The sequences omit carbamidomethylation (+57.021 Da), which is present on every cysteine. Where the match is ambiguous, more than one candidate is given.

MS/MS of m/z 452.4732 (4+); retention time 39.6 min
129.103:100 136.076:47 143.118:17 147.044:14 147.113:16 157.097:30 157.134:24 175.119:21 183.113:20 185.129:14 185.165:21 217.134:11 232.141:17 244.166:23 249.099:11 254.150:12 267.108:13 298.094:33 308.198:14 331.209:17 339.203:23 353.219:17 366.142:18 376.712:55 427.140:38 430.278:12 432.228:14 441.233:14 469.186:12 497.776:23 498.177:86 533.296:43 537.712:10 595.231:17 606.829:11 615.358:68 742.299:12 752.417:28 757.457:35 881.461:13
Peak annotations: 175.119 y1; 232.141 y2; 331.209 y3; 430.278 y4; 615.358 y6; 752.417 y7; 376.712 y7^2+; 881.461 y8; 441.233 y8^2+; 497.776 y9^2+; 533.296 y10^2+; 606.829 y11^2+; 298.094 b2; 427.140 b3; 498.177 b4; 595.231 b5; 742.299 b6; 432.228 y8-H2O^2+; 129.103 internal VG-CO; 157.097 internal VG; 157.134 internal AL-CO; 185.129 internal AL; 249.099 internal HE-H2O; 267.108 internal HE
Peptide call: CHEAPFALEHGQVVGR
Certainty: confident
Modified residues: only the fixed ones | Calculated monoisotopic mass: 1805.8631 Da | Share of listed intensity explained: 70% | Protein: 2-deoxycytidine 5-triphosphate deaminase (Pden_1865, A1B368) | Position in protein: 312-327 | Organism: Paracoccus denitrificans | Measured neutral mass: 1805.864 Da

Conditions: This sample is of Paracoccus denitrificans PD1222 origin. Recorded for this sample: strain: PD1222; material: cells; time: mid-exponential phase; extract: SDS lysate, tryptic peptides (SP3). The digestion used trypsin. Mass spectrometer used: Q Exactive.